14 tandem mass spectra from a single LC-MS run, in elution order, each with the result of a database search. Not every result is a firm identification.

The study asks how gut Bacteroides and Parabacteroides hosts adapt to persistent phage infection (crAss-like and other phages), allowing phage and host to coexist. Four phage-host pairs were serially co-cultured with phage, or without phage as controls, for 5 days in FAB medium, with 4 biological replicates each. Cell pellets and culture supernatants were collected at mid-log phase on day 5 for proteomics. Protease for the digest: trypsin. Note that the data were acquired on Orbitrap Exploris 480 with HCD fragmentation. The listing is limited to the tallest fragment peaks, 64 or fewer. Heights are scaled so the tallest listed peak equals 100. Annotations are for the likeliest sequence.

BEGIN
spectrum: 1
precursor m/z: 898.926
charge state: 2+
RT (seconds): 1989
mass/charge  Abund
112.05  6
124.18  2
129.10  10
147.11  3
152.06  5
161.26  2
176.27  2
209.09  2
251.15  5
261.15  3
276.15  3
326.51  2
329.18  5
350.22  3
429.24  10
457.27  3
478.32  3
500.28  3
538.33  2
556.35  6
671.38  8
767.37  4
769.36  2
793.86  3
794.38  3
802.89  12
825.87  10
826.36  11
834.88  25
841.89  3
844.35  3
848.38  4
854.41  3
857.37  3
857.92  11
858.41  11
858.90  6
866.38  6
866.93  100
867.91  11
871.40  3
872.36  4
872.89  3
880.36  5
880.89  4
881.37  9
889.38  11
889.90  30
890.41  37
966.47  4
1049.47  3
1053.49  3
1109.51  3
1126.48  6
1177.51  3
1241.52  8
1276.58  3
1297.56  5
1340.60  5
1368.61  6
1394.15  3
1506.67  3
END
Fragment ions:
- y1-H2O, 129.10
- y1, 147.11
- y2, 261.15
- b3, 329.18
- y4, 429.24
- b4, 457.27
- y5, 500.28
- b5-H2O, 538.33
- b5, 556.35
- b6, 671.38
- b16 2+, 825.87
- y16-NH3 2+, 826.36
- y16 2+, 834.88
- parent-CH4SO 2+, 866.93
- parent-NH3 2+, 890.41
- y11, 1126.48
- y12-CH4SO, 1177.51
- y12, 1241.52
- y13-CH4SO, 1276.58
- b12, 1297.56
- y13, 1340.60
- b13, 1368.61
Best match: KAEKVDM(+15.99)EAAGEAPANK with a sodium ion in place of a proton (+21.982 Da); the site is not settled - 90%

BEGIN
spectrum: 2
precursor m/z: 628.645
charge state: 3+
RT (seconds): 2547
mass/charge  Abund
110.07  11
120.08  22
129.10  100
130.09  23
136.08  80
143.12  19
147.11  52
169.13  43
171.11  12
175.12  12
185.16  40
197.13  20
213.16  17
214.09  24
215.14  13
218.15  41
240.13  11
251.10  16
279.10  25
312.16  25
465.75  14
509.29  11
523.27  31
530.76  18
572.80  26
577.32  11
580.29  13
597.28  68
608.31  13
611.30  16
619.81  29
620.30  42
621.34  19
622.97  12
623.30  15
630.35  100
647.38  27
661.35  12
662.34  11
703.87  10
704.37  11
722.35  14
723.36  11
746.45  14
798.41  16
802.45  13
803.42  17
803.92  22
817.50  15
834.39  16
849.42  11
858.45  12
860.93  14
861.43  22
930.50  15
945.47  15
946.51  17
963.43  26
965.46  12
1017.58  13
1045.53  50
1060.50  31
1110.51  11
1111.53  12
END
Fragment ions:
- imm. F, 120.08
- y1-H2O, 129.10
- y1-NH3, 130.09
- imm. Y, 136.08
- y1, 147.11
- y2, 218.15
- a2, 251.10
- b2, 279.10
- y5, 608.31
- parent-NH3 3+, 622.97
- parent-NH3 3+ iso1, 623.30
- y12 2+, 703.87
- y12 2+ iso1, 704.37
- y6, 722.35
- y15 2+, 860.93
- y15 2+ iso1, 861.43
Best match: YDAQKEIADKNFQN(+0.98)AK - 95%
Modified residues: deamidation on N14
Calculated monoisotopic mass: 1882.9061 Da
Explained intensity: 31%
Bonds covered: 7 of 15

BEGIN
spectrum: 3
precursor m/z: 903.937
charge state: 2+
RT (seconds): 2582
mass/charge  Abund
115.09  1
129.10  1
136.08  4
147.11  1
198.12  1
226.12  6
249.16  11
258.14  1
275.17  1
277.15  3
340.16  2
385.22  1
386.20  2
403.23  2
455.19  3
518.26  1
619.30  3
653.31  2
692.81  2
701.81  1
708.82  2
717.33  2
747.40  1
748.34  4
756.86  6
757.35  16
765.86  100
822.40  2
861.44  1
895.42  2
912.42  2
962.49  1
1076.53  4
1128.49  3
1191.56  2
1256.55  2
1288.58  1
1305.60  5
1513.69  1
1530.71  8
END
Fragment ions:
- y1-H2O, 129.10
- imm. Y, 136.08
- y1, 147.11
- int. PQ-CO, 198.12
- int. PQ, 226.12
- a2, 249.16
- y2-NH3, 258.14
- y2, 275.17
- b2, 277.15
- int. PQN, 340.16
- y3-H2O, 385.22
- y3-NH3, 386.20
- y3, 403.23
- int. PQND, 455.19
- y4, 518.26
- y5, 619.30
- y11 2+, 653.31
- y12-NH3 2+, 708.82
- y12 2+, 717.33
- y6, 747.40
- y13-H2O 2+, 756.86
- y13-NH3 2+, 757.35
- y13 2+, 765.86
- y14 2+, 822.40
- y7, 861.44
- parent-NH3 2+, 895.42
- y8, 962.49
- y9, 1076.53
- y10, 1191.56
- y11-NH3, 1288.58
- y11, 1305.60
- y13-NH3, 1513.69
- y13, 1530.71
Best match: YIPQNDNTNKTDQQK - 99%
Modified residues: none
Calculated monoisotopic mass: 1805.8544 Da
Explained intensity: 93%
Bonds covered: 14 of 14
Cleavage: one end was not made by the enzyme

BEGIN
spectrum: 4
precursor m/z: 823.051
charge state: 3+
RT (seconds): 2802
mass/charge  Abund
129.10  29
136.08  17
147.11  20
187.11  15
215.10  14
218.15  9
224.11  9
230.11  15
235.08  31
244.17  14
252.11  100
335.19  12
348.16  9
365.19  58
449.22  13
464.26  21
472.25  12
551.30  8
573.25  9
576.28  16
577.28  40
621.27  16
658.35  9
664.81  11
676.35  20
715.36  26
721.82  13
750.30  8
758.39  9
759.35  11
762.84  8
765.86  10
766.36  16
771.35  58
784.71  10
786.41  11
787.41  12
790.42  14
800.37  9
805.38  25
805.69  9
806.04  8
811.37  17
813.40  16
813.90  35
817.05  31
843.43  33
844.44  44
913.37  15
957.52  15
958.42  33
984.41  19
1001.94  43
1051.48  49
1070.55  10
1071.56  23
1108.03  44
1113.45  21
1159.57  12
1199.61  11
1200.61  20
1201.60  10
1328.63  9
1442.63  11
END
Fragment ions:
- y1-H2O, 129.10
- imm. Y, 136.08
- y1, 147.11
- int. VS, 187.11
- y2, 218.15
- a2, 224.11
- b2-NH3, 235.08
- b2, 252.11
- b3-NH3, 348.16
- b3, 365.19
- y4, 449.22
- b4, 464.26
- b5, 551.30
- y6, 621.27
- y13 2+, 721.82
- y7, 750.30
- b8, 790.42
- parent-NH3 3+, 817.05
- y8, 913.37
- y18 2+, 958.42
- y9, 984.41
- y19 2+, 1001.94
- y20 2+, 1051.48
- y21 2+, 1108.03
- y10, 1113.45
- y13, 1442.63
Best match: NHLVSPAAYASNKEAYEGDC(+57.02)AAK isolated at M+1 - 99%
Modified residues: carbamidomethylation on C20
Calculated monoisotopic mass: 2465.1281 Da
Explained intensity: 50%
Bonds covered: 14 of 22

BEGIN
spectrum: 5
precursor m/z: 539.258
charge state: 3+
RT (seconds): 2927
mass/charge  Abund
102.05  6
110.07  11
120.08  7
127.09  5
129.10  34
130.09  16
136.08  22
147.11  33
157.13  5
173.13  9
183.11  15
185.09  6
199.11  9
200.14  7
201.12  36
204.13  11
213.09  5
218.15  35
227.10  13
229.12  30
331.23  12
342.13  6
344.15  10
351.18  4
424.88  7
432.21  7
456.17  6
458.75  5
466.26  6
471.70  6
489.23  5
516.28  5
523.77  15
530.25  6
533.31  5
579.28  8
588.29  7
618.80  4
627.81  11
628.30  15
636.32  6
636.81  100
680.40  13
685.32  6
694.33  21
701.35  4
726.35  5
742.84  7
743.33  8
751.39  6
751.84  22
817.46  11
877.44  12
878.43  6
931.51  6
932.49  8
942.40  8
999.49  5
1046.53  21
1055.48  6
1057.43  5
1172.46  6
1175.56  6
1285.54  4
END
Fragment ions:
- imm. E, 102.05
- imm. H, 110.07
- y1-H2O, 129.10
- y1-NH3, 130.09
- imm. Y, 136.08
- y1, 147.11
- int. DP-CO, 185.09
- int. PE-CO, 199.11
- y2-H2O, 200.14
- a2, 201.12
- int. DP, 213.09
- y2, 218.15
- int. PE, 227.10
- b2, 229.12
- y3, 331.23
- int. DPE, 342.13
- b3, 344.15
- y11 3+, 424.88
- int. PEN(+0.98)N, 456.17
- y8 2+, 466.26
- y9 2+, 523.77
- y10-H2O 2+, 579.28
- y10 2+, 588.29
- y11-H2O 2+, 627.81
- y11-NH3 2+, 628.30
- y11 2+, 636.81
- y6, 680.40
- y12-H2O 2+, 685.32
- y12 2+, 694.33
- y13-H2O 2+, 742.84
- y13-NH3 2+, 743.33
- y13 2+, 751.84
- y7, 817.46
- y8, 931.51
- y9, 1046.53
- y10, 1175.56
- b11, 1285.54
Best match: IDDPEN(+0.98)NHSYVIAK - 75%; or IDDPENN(+0.98)HSYVIAK - 25%

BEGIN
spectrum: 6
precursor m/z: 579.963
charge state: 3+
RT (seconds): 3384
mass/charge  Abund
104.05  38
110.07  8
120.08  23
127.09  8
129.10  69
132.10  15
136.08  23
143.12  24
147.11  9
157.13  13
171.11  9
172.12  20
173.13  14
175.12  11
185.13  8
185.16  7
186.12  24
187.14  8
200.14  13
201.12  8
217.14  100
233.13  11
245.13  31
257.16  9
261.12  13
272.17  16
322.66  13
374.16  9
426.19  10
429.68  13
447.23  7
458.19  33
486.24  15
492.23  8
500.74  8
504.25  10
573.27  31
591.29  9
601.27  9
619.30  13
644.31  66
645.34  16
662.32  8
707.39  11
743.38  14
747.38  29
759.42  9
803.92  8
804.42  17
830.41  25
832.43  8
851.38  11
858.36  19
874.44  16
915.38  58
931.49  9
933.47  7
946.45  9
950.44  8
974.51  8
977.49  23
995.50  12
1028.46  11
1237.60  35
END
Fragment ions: no assignments
Best match: unknown

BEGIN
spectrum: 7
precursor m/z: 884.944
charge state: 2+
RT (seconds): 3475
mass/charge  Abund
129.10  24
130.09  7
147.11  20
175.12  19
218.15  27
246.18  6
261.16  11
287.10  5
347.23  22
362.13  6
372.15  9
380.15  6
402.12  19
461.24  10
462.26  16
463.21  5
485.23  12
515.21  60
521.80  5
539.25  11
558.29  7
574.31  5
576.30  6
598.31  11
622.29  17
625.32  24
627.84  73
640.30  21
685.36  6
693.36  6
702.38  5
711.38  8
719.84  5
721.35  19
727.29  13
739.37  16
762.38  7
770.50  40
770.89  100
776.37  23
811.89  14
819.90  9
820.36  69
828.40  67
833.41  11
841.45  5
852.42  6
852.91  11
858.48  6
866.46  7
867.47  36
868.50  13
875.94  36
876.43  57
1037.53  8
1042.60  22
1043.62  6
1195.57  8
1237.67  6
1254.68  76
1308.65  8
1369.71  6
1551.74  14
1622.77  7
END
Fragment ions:
- y1-H2O, 129.10
- y1-NH3, 130.09
- y1, 147.11
- y2, 218.15
- int. N(+0.98)GN, 287.10
- int. N(+0.98)GND, 402.12
- y4, 461.24
- b5, 515.21
- y10 2+, 521.80
- y12 2+, 627.84
- y13 2+, 685.36
- y7, 702.38
- b7, 727.29
- y15-NH3 2+, 762.38
- y15 2+, 770.89
- b15 2+, 776.37
- b16 2+, 811.89
- y16 2+, 828.40
- y8-NH3, 841.45
- y8, 858.48
- parent-H2O 2+, 875.94
- parent-NH3 2+, 876.43
- y10, 1042.60
- b12, 1195.57
- y12, 1254.68
- b13, 1308.65
- y13, 1369.71
- b15, 1551.74
- b16, 1622.77
Best match: IN(+0.98)GNDPDAIRGALNEAK - 99%
Modified residues: deamidation on N2
Calculated monoisotopic mass: 1767.8751 Da
Explained intensity: 60%
Bonds covered: 11 of 16

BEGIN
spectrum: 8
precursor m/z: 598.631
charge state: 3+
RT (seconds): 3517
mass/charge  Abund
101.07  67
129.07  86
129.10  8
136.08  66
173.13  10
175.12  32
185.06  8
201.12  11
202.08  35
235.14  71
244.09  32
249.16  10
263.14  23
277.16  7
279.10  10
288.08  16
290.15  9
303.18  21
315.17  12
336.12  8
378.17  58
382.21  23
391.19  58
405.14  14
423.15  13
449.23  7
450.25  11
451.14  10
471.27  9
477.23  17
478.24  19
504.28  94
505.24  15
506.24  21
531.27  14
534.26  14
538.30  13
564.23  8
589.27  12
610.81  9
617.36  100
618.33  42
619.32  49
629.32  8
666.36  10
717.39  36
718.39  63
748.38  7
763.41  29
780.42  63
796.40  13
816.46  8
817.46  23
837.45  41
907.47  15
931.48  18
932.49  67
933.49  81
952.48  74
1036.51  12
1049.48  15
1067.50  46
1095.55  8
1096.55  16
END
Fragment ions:
- imm. Q, 101.07
- imm. Y, 136.08
- y1, 175.12
- b2-NH3, 185.06
- b2, 202.08
- b3, 315.17
- y6 2+, 382.21
- y14 3+, 531.27
- y4, 538.30
- b6, 629.32
- y5, 666.36
- y6, 763.41
- y14 2+, 796.40
- y8, 907.47
- y9, 1036.51
Best match: SNISNIQEGSPQSLYR isolated at M+1 - 95%
Modified residues: none
Calculated monoisotopic mass: 1791.8751 Da
Explained intensity: 19%
Bonds covered: 9 of 15

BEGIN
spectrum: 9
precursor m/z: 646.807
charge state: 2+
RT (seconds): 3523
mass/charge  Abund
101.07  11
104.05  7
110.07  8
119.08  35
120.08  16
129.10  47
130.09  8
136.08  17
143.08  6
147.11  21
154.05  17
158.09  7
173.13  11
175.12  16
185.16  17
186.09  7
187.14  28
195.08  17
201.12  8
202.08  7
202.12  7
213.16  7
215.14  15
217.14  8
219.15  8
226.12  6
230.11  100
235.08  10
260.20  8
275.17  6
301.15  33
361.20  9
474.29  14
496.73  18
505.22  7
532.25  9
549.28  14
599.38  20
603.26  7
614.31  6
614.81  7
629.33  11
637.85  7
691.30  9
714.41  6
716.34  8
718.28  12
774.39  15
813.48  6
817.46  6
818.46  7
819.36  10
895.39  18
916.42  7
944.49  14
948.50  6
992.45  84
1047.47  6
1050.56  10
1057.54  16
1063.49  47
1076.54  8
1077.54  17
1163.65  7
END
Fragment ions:
- imm. M, 104.05
- y1-H2O, 129.10
- y1-NH3, 130.09
- y1, 147.11
- b2, 235.08
- y2, 260.20
- y5, 599.38
- parent-CH4SO 2+, 614.31
- parent-CH4SO 2+ iso1, 614.81
- y6, 714.41
- y7, 813.48
- y9, 1057.54
Best match: SM(+15.99)DEVDPELIK isolated at M+1 - 85%; or something else - 15%
Modified residues: oxidation on M2
Calculated monoisotopic mass: 1290.6013 Da
Explained intensity: 17%
Bonds covered: 6 of 10

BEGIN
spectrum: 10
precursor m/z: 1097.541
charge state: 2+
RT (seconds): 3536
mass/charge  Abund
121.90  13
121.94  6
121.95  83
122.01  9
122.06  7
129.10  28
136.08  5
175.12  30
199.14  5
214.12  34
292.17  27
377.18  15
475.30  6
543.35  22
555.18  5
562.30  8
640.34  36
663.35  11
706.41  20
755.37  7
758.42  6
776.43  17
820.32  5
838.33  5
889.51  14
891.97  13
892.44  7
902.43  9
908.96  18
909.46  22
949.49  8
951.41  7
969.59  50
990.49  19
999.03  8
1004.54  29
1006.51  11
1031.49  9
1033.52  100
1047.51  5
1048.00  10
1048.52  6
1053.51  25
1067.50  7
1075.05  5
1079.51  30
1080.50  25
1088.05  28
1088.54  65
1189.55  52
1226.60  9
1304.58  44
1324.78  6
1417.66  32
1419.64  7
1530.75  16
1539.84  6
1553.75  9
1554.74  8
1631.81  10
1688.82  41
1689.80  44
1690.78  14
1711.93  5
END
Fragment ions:
- imm. Y, 136.08
- y1, 175.12
- b2, 214.12
- int. YK, 292.17
- b3, 377.18
- b5, 562.30
- y5, 640.34
- b6, 663.35
- y6, 755.37
- b7-H2O, 758.42
- b7, 776.43
- b8, 889.51
- y7, 902.43
- y16 2+, 908.96
- y16 2+ iso1, 909.46
- y17 2+, 990.49
- b9, 1004.54
- y8, 1031.49
- y18 2+, 1047.51
- parent-H2O 2+, 1088.05
- parent-NH3 2+, 1088.54
- y10, 1189.55
- y11, 1304.58
- y12, 1417.66
- y13, 1530.75
- b14, 1553.75
- y14, 1631.81
- y15, 1688.82
Best match: VNYKGTLIDGTEFDSSYKR isolated at M+1 - 99%
Modified residues: none
Calculated monoisotopic mass: 2192.0750 Da
Explained intensity: 50%
Bonds covered: 14 of 18

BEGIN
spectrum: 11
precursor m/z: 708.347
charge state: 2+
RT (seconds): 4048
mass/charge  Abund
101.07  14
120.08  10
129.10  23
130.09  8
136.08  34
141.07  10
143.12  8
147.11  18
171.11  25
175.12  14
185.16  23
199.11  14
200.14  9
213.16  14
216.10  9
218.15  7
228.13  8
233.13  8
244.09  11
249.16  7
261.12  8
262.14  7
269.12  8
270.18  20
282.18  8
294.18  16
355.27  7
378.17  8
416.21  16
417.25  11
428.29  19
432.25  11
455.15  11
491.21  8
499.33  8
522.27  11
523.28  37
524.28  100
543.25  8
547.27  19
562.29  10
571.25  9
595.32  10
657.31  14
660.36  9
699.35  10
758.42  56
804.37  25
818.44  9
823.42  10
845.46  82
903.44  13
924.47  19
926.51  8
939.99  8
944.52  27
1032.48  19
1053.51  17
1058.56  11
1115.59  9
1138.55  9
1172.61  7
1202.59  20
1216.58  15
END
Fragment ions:
- y1, 175.12
- a3, 216.10
- b3, 244.09
- y3, 417.25
- b6-NH3, 455.15
- a7, 543.25
- b7, 571.25
- parent-H2O 2+, 699.35
- y6, 758.42
- y7, 845.46
- y8-H2O, 926.51
- y8, 944.52
- y9, 1058.56
- y10, 1115.59
- y11, 1172.61
Best match: AN(+0.98)GGGNVSPMILER - 98%
Modified residues: deamidation on N2
Calculated monoisotopic mass: 1414.6875 Da
Explained intensity: 27%
Bonds covered: 8 of 13

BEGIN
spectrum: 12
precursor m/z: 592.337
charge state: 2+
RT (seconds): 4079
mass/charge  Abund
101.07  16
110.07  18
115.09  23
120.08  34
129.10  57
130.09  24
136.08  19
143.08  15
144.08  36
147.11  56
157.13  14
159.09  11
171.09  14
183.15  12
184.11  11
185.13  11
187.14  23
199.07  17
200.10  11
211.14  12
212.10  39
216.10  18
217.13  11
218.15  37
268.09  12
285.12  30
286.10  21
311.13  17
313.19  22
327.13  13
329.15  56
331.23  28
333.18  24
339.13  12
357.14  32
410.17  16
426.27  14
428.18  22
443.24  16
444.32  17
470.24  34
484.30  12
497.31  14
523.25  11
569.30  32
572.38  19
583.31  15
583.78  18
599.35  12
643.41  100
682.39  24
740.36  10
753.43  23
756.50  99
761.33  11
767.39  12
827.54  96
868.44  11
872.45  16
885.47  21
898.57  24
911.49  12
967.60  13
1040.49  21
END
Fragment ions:
- imm. Q, 101.07
- int. AA-CO, 115.09
- y1-H2O, 129.10
- y1-NH3, 130.09
- int. AA, 143.08
- y1, 147.11
- int. AL-CO, 157.13
- int. AL, 185.13
- b2, 199.07
- int. AQ, 200.10
- y2, 218.15
- b3-H2O, 268.09
- b3, 286.10
- int. LAQ, 313.19
- int. N(-17.03)SAA, 327.13
- a4, 329.15
- y3, 331.23
- b4-H2O, 339.13
- b4, 357.14
- b5-H2O, 410.17
- int. LAQI, 426.27
- b5, 428.18
- y4, 444.32
- y10-H2O 2+, 484.30
- b6-H2O, 523.25
- y5, 572.38
- y6, 643.41
- b8, 740.36
- y7, 756.50
- y8, 827.54
- y9, 898.57
- y10-H2O, 967.60
Best match: TN(-17.03)SAALAQILAK - 70%; or something else - 30%

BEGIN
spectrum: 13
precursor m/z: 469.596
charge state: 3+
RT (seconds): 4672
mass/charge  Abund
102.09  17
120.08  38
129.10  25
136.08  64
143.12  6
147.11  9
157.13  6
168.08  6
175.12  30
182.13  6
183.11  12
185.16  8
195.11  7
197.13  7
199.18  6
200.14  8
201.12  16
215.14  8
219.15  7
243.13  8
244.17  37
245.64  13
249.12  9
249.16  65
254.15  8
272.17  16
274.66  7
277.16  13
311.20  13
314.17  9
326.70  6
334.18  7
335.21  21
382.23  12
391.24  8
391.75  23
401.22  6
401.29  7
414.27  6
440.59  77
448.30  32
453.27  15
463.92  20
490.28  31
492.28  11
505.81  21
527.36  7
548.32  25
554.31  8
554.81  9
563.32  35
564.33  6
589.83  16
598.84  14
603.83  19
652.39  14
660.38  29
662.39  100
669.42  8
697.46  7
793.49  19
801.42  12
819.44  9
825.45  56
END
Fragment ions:
- y1, 175.12
- a2, 183.11
- a3, 254.15
- y5-NH3 2+, 326.70
- y5 2+, 335.21
- y6 2+, 391.75
- y7 2+, 448.30
- parent-NH3 3+, 463.92
- y8 2+, 505.81
- y9-H2O 2+, 554.31
- y9-NH3 2+, 554.81
- y9 2+, 563.32
- y10-H2O 2+, 589.83
- y10 2+, 598.84
- y5-NH3, 652.39
- y5, 669.42
Best match: N(-17.03)LADDILPQLRR - 75%; or something else - 25%

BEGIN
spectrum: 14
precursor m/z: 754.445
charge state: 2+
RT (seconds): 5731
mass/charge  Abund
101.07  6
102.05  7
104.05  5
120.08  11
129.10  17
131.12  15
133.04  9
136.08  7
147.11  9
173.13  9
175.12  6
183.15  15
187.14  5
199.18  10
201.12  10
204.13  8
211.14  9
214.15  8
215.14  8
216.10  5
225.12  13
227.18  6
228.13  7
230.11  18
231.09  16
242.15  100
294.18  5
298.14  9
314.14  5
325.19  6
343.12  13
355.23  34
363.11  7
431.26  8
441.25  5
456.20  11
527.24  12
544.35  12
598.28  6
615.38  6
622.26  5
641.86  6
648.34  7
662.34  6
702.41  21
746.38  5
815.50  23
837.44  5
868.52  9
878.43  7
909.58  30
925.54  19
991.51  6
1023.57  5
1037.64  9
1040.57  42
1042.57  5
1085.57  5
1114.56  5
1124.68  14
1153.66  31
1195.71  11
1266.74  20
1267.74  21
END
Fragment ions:
- imm. Q, 101.07
- y1-H2O, 129.10
- y1, 147.11
- y2, 204.13
- a2, 214.15
- b2-NH3, 225.12
- b2, 242.15
- int. PNI, 325.19
- b3, 355.23
- y5, 544.35
- y8, 868.52
- y9, 925.54
- y10, 1040.57
- y11, 1153.66
- y12, 1266.74
- y12 iso1, 1267.74
Best match: IQIIN(+0.98)GPNINLLGK - 50%; or IQIIN(+0.98)GPNLNLLGK - 50%